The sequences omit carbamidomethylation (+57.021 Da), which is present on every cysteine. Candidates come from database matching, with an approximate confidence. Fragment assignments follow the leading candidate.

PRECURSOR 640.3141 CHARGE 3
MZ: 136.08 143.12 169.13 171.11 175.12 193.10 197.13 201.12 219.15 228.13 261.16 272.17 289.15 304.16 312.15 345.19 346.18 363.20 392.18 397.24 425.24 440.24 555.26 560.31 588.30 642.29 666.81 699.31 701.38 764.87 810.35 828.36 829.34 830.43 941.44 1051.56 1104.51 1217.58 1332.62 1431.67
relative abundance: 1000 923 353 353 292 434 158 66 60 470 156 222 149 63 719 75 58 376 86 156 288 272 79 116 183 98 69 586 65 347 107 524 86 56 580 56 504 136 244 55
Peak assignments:
y1 +R: 175.12
y3 +QH: 440.24
y4 +D: 555.26
y5 +S: 642.29
y6 +G: 699.31
y7 +E: 828.36
y8 +L: 941.44
y9 +Y: 1104.51
y10 +L: 1217.58
y11 +D: 1332.62
y11++: 666.81
y12 +V: 1431.67
y13++ +P: 764.87
b2 +GL: 171.11
b3 +G: 228.13
y7-H2O: 810.35
a2: 143.12
internal PV-CO: 169.13
internal PV: 197.13
internal PVD: 312.15
internal DLY: 392.18
internal PVDL: 425.24
internal PVDLY: 588.30
internal PVDLYL: 701.38
imm Y: 136.08
Peptide: GLGYPVDLYLEGSDQHR
P(correct): 99%
Mods: none | Molecular formula: C85H127N23O28 | Monoisotopic mass: 1917.9221 Da | Cleavages seen: 14 of 16 | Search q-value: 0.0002

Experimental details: The sample was obtained from Phormidium sp. OSCR. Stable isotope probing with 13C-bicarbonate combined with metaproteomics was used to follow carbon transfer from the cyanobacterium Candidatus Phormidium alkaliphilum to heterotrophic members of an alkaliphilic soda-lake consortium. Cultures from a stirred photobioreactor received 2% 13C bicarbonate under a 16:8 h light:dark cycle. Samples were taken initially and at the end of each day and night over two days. Recorded for this sample: material: cell pellet; treatment: 13C-bicarbonate (2% 13C); setting: stirred photobioreactor, 16:8 h light:dark. The sample was digested using trypsin. Instrument and fragmentation method: Q Exactive, HCD.